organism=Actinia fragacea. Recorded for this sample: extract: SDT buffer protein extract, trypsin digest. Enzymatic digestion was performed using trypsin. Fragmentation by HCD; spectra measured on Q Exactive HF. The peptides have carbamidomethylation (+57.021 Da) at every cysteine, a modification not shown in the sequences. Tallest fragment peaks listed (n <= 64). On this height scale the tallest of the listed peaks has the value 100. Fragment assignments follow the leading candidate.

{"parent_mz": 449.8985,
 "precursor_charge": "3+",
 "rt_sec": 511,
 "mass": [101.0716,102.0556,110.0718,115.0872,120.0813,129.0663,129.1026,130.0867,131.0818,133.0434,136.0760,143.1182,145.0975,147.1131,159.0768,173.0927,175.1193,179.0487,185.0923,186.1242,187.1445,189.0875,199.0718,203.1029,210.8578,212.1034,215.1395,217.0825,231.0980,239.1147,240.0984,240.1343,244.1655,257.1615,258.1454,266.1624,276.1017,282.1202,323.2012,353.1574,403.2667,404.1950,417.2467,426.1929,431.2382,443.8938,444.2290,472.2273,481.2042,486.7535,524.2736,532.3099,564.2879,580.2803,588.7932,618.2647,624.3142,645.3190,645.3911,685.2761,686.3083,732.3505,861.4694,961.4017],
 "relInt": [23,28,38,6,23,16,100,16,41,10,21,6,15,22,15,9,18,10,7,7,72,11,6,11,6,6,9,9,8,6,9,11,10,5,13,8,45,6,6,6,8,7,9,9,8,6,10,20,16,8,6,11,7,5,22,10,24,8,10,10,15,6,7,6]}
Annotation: 129.1026 -> y1-H2O, 102.0556 -> Imm-E, 101.0716 -> a1, 147.1131 -> y1, 130.0867 -> y1-NH3, 258.1454 -> y2-NH3, 532.3099 -> y4, 685.2761 -> b6-H2O, 444.2290 -> prec-H2O+++ M+1, 645.3911 -> y5, 240.0984 -> b2-NH3, 486.7535 -> y8-H2O++, 403.2667 -> y3, 431.2382 -> y7++, 861.4694 -> y7, 443.8938 -> prec-H2O+++, 239.1147 -> b2-H2O, 323.2012 -> y5++, 257.1615 -> y2-H2O
Leading candidate: QQTESELEKQK
Confidence: confident
Mods: none
Chemical formula: C55H94N16O23
Theoretical neutral mass: 1346.6678 Da
Precursor error: +4.4 ppm
Bond coverage: 5 of 10
Protein match: Tropomyosin-2-like (LOC116295717, A0A6P8I3W1)
Residues: 136-146
Precursor neutral mass: 1346.674 Da